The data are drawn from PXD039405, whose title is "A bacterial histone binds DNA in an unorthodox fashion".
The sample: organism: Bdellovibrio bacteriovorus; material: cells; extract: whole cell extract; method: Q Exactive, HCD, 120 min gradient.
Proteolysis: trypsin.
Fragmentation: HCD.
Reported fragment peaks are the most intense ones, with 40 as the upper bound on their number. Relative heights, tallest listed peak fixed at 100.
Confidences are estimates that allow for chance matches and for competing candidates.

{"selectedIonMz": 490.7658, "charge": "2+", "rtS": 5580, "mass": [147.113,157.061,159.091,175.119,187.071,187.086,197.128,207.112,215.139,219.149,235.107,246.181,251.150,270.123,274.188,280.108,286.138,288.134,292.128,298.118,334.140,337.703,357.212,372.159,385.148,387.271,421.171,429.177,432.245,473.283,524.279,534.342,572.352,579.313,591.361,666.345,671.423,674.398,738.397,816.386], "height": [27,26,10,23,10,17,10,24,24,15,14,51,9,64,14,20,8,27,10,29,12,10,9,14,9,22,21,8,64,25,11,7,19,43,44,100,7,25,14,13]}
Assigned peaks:
- 175.119: y1 +R
- 274.188: y2 +V
- 387.271: y3 +L
- 534.342: y4 +F
- 591.361: y5 +G
- 738.397: y6 +M(+15.99)
- 674.398: y6-CH4SO
- 372.159: b3-H2O
- 429.177: b4-H2O
- 215.139: a2
Leading candidate: EIM(+15.99)GFLVR, probability 99%
Elemental formula: C44H73N11O12S
Monoisotopic mass: 979.5161 Da
Precursor mass error: +1.0 ppm
Share of listed intensity explained: 22%
Bond coverage: 6 of 7
From protein: TIGR03545 family protein (B9G79_04545, A0A1Z3N5Z5)
Residues: 427-434
Taxon: Bdellovibrio bacteriovorus
Precursor neutral mass: 979.517 Da